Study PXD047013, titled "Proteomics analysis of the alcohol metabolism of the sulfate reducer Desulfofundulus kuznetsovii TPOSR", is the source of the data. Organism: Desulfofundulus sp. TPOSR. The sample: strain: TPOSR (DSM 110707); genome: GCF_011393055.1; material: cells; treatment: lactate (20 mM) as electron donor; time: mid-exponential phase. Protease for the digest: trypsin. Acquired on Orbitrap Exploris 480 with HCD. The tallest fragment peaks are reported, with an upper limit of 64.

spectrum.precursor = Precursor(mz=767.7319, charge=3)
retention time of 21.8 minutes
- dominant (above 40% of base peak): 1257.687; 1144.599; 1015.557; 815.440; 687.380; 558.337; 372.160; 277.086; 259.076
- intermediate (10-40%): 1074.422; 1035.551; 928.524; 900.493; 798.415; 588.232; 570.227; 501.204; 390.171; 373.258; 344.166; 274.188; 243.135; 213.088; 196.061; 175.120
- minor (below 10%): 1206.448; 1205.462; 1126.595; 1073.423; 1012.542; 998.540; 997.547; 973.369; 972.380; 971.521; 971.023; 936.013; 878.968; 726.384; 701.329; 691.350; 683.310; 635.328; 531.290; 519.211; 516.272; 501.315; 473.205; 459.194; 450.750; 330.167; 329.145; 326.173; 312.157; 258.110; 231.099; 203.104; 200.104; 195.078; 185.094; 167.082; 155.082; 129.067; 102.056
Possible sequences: {"TEEAIQRLAEEMPDEKQRK": "fairly confident, 90%"}
Theoretical neutral mass: 2300.1431 Da; Mass error: +13.4 ppm; Cleavages seen: 5 of 18; Measured neutral mass: 2300.174 Da
Assigned peaks:
900.493,y7
450.750,y7^2+
516.272,y8^2+
971.521,y16^2+
231.099,b2
1012.542,b9
701.329,b12^2+
213.088,b2-H2O
203.104,a2
102.056,immonium E
Further peaks fit a co-eluting peptide: EM(ox)LESLQEGQVVR/2 at m/z 767.39, with y1 175.120, y2 274.188, b2 277.086, y3 373.258, b3 390.171, y4 501.315, b4 519.211, y5 558.337, y6 687.380, y7 815.440, y8 928.524, y9 1015.557, y10 1144.599, y11 1257.687